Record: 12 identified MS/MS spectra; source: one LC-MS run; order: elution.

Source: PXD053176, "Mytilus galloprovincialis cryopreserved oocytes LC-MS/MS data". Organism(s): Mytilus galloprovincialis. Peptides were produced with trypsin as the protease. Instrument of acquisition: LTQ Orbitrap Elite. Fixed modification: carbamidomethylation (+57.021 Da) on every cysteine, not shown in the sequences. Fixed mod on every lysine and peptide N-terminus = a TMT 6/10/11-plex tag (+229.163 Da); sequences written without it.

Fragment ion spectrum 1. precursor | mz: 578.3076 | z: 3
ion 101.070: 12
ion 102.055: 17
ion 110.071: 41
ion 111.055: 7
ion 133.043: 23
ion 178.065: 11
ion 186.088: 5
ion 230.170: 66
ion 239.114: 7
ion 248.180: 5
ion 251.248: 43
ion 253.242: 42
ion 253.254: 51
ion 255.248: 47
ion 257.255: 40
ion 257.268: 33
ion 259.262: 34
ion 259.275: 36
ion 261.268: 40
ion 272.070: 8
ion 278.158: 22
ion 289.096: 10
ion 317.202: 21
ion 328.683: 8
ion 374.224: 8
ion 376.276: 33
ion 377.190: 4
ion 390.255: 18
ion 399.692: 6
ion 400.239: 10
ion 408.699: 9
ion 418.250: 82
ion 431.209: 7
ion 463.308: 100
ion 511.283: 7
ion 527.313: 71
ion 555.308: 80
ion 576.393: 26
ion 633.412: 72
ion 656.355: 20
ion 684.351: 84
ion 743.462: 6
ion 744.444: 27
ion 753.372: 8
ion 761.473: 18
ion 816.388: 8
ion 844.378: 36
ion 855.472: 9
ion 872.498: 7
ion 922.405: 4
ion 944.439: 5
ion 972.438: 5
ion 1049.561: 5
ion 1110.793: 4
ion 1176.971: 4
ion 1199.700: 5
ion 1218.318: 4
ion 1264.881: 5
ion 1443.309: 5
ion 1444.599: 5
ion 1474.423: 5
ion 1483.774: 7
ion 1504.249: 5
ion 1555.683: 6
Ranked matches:
- STHECQQGISK (confidence 0.99)
Interpreted peaks: Q immonium 101.07, E immonium 102.06, H immonium 110.07, C(cam) immonium 133.04, internal QG 186.09, intact tag 230.17, internal TH 239.11, b3^2 278.16, internal CQ 289.10, b1 317.20, y1 376.28, a2 390.26, b2-H2O 400.24, b2 418.25, y2 463.31, a3 527.31, b3 555.31, y3 576.39, y4 633.41, a4 656.36, b4 684.35, y5-H2O 743.46, y5-NH3 744.44, y5 761.47, a5 816.39, b5 844.38, y6-NH3 872.50, a6 944.44, b6 972.44, y7 1049.56

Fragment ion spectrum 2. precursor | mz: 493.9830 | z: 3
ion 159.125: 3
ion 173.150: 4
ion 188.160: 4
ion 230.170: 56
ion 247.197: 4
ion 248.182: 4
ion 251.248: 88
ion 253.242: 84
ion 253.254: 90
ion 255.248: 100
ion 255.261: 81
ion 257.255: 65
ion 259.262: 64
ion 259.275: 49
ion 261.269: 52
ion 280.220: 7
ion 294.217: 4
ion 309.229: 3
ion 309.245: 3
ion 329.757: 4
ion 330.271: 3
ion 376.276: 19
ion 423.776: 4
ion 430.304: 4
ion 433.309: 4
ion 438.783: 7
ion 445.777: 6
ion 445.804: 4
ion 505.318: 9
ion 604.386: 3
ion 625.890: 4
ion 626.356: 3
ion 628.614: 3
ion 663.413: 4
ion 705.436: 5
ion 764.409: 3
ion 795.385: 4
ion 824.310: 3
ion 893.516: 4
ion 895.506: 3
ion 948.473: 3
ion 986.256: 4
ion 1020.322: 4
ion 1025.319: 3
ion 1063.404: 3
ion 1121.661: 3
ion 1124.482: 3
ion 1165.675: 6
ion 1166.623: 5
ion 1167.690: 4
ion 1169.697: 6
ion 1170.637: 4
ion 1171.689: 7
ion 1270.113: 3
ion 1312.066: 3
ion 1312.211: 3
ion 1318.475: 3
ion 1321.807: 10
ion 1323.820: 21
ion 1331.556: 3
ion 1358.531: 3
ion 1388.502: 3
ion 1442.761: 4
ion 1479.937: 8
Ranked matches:
- KTSTVEK (confidence 0.90)
Interpreted peaks: intact tag 230.17, b1^2 294.22, y1 376.28, b4^2 438.78, y2 505.32, y3 604.39, y4 705.44, y6 893.52, precursor 1479.94

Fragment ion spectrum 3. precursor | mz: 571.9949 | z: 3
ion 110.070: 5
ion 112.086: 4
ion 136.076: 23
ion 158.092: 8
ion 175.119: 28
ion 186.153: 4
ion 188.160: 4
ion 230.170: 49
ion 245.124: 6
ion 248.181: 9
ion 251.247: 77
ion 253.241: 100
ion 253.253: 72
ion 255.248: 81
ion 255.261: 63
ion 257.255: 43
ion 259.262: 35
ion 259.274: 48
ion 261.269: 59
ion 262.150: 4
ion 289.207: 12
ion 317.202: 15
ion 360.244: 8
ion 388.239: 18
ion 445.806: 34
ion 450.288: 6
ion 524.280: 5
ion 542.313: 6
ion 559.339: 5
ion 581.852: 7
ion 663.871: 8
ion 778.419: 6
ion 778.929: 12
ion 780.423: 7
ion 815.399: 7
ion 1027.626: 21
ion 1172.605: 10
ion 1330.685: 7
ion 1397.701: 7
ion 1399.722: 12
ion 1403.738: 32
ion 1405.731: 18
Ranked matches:
- SAPGKQYYVSR (confidence 0.99)
Interpreted peaks: R-NH3 immonium 112.09, Y immonium 136.08, y1-NH3 158.09, y1 175.12, intact tag 230.17, y2-NH3 245.12, y2 262.15, a1 289.21, b1 317.20, a2 360.24, b2 388.24, b5^2 450.29, y4 524.28, b4 542.31, y9^2 663.87, y6 815.40, b6 1027.63

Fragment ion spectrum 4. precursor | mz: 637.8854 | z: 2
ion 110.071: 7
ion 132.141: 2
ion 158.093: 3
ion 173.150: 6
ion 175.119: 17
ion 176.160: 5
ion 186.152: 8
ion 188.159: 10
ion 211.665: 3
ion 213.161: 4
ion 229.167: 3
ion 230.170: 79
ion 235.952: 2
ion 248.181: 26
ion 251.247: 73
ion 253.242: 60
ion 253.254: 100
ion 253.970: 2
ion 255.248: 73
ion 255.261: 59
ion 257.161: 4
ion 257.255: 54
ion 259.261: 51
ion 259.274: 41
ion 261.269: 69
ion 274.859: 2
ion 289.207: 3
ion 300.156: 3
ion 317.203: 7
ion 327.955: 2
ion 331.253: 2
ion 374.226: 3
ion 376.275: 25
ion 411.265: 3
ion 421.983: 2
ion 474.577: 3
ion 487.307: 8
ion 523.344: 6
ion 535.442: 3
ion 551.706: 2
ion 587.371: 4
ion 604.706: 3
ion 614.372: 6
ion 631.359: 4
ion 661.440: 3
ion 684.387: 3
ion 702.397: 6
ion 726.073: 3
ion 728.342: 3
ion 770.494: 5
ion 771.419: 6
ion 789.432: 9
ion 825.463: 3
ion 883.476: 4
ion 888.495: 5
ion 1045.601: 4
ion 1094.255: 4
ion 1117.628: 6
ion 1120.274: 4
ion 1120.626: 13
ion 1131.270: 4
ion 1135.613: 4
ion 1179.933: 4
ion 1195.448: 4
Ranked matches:
- SGLQSSVLVR (confidence 0.90)
Interpreted peaks: y1-NH3 158.09, y1 175.12, intact tag 230.17, y2-NH3 257.16, a1 289.21, b1 317.20, b2 374.23, b3 487.31, b5-H2O 684.39, b5 702.40, b6-H2O 771.42, b6 789.43, b7 888.50

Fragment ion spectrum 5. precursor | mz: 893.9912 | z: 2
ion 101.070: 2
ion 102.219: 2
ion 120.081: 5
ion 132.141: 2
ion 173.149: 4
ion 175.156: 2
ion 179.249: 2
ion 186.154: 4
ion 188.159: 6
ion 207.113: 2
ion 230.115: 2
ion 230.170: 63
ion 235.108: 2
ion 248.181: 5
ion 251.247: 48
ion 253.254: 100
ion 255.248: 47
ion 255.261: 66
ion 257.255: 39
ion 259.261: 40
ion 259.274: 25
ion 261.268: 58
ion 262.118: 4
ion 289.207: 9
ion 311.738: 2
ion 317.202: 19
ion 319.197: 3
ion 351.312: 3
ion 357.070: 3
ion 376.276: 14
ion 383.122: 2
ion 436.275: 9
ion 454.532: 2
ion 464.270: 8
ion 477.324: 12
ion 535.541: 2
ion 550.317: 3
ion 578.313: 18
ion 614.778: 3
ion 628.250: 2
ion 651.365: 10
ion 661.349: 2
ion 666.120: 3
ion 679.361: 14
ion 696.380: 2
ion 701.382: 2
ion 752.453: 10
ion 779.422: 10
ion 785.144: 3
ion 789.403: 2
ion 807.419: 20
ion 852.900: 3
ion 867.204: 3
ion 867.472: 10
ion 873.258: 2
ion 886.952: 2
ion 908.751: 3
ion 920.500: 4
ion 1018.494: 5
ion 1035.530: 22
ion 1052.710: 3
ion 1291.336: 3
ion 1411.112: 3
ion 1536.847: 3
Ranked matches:
- SFNTQIDFQTK (confidence 0.99)
Interpreted peaks: Q immonium 101.07, F immonium 120.08, intact tag 230.17, a1 289.21, b1 317.20, y1 376.28, a2 436.28, b2 464.27, y2 477.32, a3 550.32, b3 578.31, a4 651.37, b4-H2O 661.35, b4 679.36, y4 752.45, a5 779.42, b5-H2O 789.40, b5 807.42, y5 867.47, b6 920.50, b7 1035.53

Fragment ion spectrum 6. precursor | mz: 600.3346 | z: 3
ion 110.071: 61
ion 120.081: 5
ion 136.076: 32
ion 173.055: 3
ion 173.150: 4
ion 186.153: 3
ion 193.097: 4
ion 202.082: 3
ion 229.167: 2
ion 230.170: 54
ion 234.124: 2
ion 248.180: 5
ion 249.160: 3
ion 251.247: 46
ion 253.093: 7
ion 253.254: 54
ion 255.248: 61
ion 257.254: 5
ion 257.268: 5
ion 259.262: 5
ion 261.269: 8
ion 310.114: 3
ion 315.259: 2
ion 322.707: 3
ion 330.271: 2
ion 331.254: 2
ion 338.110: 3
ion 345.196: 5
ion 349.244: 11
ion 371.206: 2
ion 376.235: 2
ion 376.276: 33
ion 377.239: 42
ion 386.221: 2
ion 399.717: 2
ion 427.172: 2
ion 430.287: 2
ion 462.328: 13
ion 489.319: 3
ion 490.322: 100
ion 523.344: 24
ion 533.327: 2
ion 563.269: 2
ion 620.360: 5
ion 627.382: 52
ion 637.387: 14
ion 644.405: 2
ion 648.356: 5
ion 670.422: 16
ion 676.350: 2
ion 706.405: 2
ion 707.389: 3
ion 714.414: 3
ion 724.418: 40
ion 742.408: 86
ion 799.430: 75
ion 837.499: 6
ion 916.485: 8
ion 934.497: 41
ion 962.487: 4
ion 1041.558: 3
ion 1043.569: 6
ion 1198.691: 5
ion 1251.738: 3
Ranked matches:
- FLHDGYISNFK (confidence 0.99)
Interpreted peaks: H immonium 110.07, F immonium 120.08, Y immonium 136.08, internal DG 173.06, internal SN 202.08, intact tag 230.17, internal HD 253.09, internal HDG 310.11, a1 349.24, y1 376.28, b1 377.24, a2 462.33, b2 490.32, y2 523.34, y3-NH3 620.36, b3 627.38, y3 637.39, y4-H2O 706.41, y4-NH3 707.39, a4 714.41, y4 724.42, b4 742.41, b5 799.43, y5 837.50, a6 934.50, b6 962.49

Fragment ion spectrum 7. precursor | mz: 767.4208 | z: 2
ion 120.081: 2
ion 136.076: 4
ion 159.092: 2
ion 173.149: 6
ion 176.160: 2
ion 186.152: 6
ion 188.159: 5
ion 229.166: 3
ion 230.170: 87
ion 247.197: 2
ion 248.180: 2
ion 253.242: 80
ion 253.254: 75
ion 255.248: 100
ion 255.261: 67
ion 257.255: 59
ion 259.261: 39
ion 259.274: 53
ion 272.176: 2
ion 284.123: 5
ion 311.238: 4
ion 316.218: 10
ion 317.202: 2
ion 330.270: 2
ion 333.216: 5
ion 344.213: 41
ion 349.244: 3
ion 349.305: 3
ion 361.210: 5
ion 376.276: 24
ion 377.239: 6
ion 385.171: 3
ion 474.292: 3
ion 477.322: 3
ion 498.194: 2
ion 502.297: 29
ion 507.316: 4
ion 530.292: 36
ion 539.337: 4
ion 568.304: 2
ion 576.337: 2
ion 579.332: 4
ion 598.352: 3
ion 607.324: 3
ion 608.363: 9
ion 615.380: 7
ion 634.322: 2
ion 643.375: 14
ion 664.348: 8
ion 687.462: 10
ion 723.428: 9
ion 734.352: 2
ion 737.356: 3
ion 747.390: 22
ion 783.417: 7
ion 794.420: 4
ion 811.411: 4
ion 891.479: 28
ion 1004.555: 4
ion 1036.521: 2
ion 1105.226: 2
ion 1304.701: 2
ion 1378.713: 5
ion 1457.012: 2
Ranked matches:
- FTEGFPSYK (confidence 0.90)
Interpreted peaks: F immonium 120.08, Y immonium 136.08, intact tag 230.17, a1 349.24, y1 376.28, b1 377.24, y2 539.34, a3 579.33, b3 607.32, y3-H2O 608.36, b4 664.35, y4 723.43, a5 783.42, b5 811.41

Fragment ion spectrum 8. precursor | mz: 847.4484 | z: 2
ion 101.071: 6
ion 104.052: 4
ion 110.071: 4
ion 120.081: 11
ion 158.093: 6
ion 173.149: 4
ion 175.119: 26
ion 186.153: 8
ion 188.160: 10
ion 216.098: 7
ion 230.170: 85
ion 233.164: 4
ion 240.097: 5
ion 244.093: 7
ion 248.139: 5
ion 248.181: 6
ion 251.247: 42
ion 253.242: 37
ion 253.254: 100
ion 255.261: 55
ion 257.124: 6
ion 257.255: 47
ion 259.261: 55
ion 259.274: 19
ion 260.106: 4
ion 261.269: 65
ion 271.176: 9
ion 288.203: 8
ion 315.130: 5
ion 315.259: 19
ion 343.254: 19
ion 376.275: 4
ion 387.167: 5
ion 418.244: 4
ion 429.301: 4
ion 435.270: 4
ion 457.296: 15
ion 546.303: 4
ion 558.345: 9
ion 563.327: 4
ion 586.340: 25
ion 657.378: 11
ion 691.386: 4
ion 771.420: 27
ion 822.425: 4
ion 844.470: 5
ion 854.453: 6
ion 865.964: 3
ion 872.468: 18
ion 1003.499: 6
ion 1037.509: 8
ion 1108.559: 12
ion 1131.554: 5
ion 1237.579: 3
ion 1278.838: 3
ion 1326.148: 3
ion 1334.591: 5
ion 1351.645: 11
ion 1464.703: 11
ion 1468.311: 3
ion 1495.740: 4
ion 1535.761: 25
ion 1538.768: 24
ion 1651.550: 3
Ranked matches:
- LNEANTMQQFLR (confidence 0.99)
Interpreted peaks: Q immonium 101.07, M immonium 104.05, F immonium 120.08, y1-NH3 158.09, y1 175.12, intact tag 230.17, y2-NH3 271.18, y2 288.20, internal NEA 315.13, a1 315.26, b1 343.25, y3-NH3 418.24, a2 429.30, y3 435.27, b2 457.30, y4-NH3 546.30, a3 558.35, y4 563.33, b3 586.34, b4 657.38, y5 691.39, b5 771.42, y6 822.43, a6 844.47, b6-H2O 854.45, b6 872.47, b7 1003.50, y8 1037.51, y9 1108.56, b8 1131.55, y10 1237.58, y11 1351.65

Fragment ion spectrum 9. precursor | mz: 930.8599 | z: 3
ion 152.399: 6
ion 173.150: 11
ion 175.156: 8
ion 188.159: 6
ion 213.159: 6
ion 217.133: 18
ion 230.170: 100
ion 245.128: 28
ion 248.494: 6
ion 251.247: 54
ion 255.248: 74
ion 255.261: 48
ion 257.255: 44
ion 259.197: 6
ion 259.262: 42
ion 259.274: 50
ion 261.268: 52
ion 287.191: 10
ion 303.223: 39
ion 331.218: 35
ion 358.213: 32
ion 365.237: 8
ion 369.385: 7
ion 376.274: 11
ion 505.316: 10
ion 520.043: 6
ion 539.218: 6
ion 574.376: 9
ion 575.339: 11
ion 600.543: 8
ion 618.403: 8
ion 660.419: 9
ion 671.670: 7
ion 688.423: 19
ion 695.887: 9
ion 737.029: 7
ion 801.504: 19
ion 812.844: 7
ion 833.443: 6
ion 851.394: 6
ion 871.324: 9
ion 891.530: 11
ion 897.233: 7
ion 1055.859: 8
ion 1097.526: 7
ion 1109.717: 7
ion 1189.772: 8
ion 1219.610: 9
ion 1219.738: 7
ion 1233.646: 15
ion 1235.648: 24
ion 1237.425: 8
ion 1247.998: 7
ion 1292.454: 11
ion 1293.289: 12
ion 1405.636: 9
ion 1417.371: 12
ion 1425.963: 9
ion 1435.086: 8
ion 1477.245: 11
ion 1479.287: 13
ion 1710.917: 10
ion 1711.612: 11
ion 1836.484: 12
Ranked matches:
- TPFLLVGTQVDLRDDATTIEK (confidence 0.90)
Interpreted peaks: intact tag 230.17, a1 303.22, b1 331.22, y1 376.27, y2 505.32, b3 575.34, y3 618.40, b4 688.42, y10^2 695.89, b5 801.50, y6 891.53

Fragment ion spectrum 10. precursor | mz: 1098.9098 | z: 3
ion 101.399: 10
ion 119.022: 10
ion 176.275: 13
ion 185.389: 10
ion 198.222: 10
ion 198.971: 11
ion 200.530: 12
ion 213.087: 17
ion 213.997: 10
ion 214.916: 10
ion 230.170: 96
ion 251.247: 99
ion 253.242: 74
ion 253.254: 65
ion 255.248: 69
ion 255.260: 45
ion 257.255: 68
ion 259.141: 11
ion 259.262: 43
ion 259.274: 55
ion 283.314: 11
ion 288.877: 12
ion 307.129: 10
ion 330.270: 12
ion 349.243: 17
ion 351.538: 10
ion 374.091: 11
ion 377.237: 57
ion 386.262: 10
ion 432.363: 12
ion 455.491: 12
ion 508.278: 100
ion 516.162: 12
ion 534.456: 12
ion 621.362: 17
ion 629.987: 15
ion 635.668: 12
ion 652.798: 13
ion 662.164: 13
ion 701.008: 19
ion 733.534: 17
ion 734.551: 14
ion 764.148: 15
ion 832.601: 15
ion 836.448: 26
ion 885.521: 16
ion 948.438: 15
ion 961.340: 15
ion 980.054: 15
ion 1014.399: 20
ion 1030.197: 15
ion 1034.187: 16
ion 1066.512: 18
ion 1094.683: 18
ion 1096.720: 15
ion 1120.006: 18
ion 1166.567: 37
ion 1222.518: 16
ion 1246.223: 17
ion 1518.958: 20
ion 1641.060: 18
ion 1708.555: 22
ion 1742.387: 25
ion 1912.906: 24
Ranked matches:
- FMINTASGDISTSPDATFDFDVKK (confidence 0.90)
Interpreted peaks: intact tag 230.17, a1 349.24, b1 377.24, b2 508.28, b3 621.36, y2 733.53, y3 832.60, b5 836.45, y5 1094.68, b9 1166.57

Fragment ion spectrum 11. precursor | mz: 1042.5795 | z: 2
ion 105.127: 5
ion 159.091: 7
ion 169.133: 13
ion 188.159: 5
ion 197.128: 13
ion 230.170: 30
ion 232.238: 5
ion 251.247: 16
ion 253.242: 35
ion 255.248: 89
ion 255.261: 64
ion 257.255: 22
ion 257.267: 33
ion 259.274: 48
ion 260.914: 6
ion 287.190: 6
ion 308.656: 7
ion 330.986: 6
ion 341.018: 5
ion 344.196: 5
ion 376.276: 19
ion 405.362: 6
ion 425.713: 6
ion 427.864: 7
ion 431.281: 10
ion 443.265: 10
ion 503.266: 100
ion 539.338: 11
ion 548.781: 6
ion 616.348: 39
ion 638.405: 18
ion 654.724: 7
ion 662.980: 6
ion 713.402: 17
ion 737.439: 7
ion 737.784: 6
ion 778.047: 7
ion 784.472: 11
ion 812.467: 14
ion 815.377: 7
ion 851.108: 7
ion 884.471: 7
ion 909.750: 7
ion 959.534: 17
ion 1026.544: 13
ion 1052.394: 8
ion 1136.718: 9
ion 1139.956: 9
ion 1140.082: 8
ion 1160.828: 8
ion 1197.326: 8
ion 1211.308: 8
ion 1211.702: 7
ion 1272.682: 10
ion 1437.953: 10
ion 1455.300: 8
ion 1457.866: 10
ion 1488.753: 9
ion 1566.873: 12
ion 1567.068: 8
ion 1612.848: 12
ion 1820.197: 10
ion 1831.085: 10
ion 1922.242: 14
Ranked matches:
- GTDLPVFVWSDVYK (confidence 0.99)
Interpreted peaks: W immonium 159.09, intact tag 230.17, b1 287.19, internal PVF 344.20, y1 376.28, internal PVFV 443.27, b3 503.27, y2 539.34, b4 616.35, y3 638.41, b5 713.40, a6 784.47, b6 812.47, b7 959.53, y6 1026.54, y8 1272.68

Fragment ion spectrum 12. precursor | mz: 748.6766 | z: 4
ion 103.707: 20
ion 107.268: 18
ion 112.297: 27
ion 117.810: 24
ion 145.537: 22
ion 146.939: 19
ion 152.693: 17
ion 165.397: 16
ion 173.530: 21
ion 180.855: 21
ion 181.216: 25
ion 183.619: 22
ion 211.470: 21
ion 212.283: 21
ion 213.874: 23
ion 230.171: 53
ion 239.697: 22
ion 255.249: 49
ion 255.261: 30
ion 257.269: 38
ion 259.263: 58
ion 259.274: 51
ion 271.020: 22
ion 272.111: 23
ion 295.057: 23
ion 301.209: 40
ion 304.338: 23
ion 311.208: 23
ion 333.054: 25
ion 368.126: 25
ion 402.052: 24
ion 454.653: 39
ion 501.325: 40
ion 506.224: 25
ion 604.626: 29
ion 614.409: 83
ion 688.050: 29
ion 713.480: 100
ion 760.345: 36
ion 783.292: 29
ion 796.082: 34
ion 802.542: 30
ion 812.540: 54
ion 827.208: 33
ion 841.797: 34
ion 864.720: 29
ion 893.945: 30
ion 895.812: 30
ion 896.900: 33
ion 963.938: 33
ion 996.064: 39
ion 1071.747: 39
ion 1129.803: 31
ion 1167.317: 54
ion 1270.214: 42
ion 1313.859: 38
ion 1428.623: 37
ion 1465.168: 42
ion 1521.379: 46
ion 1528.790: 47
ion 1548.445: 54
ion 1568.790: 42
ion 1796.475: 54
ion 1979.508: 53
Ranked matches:
- AISIVVEMSELEKNINQMQK (confidence 0.90)
Interpreted peaks: intact tag 230.17, b1 301.21, b3 501.33, b4 614.41, b5 713.48, b6 812.54